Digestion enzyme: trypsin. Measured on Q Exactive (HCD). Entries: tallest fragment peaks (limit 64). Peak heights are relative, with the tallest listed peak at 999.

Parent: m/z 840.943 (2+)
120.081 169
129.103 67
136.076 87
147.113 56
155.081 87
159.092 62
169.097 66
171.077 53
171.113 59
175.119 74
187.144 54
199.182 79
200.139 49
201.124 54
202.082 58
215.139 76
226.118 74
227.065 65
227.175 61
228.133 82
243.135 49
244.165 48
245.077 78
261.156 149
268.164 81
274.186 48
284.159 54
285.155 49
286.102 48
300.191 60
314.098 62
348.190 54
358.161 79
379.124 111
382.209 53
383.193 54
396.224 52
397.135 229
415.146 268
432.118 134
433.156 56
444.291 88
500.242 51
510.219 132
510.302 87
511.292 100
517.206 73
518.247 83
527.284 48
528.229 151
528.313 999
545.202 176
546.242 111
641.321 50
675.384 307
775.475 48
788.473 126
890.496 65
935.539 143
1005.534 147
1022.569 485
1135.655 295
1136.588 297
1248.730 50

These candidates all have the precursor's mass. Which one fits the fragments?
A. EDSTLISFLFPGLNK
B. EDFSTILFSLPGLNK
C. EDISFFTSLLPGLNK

A, i.e. EDSTLISFLFPGLNK.

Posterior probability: 99%
Marked peaks:
- 147.113: y1
- 261.156: y2
- 528.313: y5
- 675.384: y6
- 788.473: y7
- 935.539: y8
- 1022.569: y9
- 1135.655: y10
- 1248.730: y11
- 245.077: b2
- 433.156: b4
- 546.242: b5
- 129.103: y1-H2O
- 511.292: y5-NH3
- 1005.534: y9-NH3
- 227.065: b2-H2O
- 314.098: b3-H2O
- 415.146: b4-H2O
- 528.229: b5-H2O
- 641.321: b6-H2O
- 518.247: a5
- 155.081: int(PG)
- 171.113: int(GL)
- 187.144: int(TL-CO)
- 199.182: int(LI-CO)
- 200.139: int(LN-CO)
- 201.124: int(IS)
- 215.139: int(TL)
- 227.175: int(LI)
- 228.133: int(LN)
- 268.164: int(PGL)
- 285.155: int(GLN)
- 348.190: int(ISF)
- 382.209: int(PGLN)
- 120.081: F immonium